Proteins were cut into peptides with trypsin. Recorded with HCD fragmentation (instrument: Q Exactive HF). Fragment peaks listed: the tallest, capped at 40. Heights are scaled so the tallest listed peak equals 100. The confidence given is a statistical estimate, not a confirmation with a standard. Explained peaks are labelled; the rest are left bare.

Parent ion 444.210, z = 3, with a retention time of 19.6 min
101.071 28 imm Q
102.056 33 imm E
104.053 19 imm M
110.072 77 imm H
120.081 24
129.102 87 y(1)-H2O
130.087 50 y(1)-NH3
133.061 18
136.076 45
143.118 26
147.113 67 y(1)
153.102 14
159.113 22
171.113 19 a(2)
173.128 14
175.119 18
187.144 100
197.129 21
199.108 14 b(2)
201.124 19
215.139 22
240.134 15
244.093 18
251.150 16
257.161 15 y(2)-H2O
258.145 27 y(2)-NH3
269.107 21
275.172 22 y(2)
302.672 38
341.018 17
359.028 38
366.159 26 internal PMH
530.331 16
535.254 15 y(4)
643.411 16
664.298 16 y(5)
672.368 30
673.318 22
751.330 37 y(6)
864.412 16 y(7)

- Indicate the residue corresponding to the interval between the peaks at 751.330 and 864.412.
  The observed gap, 113.082, agrees with the residue mass of leucine or isoleucine (L/I), 113.084.

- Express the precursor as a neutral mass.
  Mass (neutral) 1329.608 Da, computed as (m/z − 1.00728) × 3.

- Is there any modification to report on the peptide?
  No modification to report.

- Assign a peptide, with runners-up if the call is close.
  TPMHISEMEQK (firm, 99%)

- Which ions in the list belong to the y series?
  y1, y2, y4, y5, y6 and y7.

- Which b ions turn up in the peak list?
  b2.

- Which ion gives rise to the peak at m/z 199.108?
  m/z 199.108 is labelled b(2), which refers to the first 2 residues (TP), charge 1+.